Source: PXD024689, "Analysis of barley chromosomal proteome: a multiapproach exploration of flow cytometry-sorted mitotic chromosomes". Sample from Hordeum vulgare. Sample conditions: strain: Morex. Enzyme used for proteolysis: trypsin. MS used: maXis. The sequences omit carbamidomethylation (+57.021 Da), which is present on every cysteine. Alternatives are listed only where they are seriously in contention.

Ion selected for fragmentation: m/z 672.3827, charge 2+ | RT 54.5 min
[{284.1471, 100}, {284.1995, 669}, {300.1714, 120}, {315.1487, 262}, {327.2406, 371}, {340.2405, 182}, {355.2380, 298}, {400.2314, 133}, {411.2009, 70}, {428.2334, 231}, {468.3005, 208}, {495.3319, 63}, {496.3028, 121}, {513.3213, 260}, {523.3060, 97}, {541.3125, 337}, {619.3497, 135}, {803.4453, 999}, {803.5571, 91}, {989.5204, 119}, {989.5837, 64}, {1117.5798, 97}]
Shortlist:
  LLGAWPSPFVTR - 0.90
Modifications: none; Theoretical neutral mass: 1342.7398 Da; Error: +8.2 ppm; Matched intensity: 67%; Bonds covered: 5 of 11; Measured neutral mass: 1342.751 Da; Stretches of unproven order: P6-S7, P8-R12
Interpreted peaks:
  284.20 b3
  327.24 a4
  355.24 b4
  513.32 a5
  523.31 b5-H2O
  541.31 b5
  619.35 y5
  803.45 y7
  989.52 y8
  1117.58 y10